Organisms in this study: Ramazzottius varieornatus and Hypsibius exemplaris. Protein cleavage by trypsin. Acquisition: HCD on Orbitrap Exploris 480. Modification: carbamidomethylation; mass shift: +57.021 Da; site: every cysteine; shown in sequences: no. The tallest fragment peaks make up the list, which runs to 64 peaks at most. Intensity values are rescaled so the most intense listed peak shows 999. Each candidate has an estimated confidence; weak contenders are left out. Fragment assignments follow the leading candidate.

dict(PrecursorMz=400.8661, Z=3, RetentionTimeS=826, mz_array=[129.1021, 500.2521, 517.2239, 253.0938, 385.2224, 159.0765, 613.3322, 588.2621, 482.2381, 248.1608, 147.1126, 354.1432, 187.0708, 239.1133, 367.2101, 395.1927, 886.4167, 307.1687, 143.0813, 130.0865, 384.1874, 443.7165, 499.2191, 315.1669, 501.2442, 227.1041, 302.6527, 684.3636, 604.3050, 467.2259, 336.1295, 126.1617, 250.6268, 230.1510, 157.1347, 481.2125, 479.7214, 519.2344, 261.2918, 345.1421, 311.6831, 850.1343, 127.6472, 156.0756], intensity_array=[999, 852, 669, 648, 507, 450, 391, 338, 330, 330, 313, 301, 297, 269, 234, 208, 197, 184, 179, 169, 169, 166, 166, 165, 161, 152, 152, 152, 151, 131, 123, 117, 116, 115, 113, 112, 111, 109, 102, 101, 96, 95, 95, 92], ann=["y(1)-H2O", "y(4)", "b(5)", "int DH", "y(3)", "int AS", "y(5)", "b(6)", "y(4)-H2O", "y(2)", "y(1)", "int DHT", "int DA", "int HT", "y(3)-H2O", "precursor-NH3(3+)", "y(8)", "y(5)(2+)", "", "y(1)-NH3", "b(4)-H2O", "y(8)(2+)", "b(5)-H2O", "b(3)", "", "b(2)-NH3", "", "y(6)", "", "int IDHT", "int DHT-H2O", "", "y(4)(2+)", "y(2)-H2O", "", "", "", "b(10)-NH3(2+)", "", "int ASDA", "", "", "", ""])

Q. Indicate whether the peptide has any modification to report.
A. No, there is none to report.

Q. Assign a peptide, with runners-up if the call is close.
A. KDASDAIDHTK
Estimated confidence: 0.99

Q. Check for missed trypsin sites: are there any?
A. 1; cleavage was missed after K1.

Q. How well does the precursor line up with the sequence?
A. The theoretical value, m/z 400.8667, yields a relative error of -1.5 ppm.

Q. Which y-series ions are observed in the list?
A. y1, y2, y3, y4, y5, y6 and y8.

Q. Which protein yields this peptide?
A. LEA4 (RvY_17897-1, A0A1D1W3U5, Ramazzottius varieornatus), residues 12 to 22.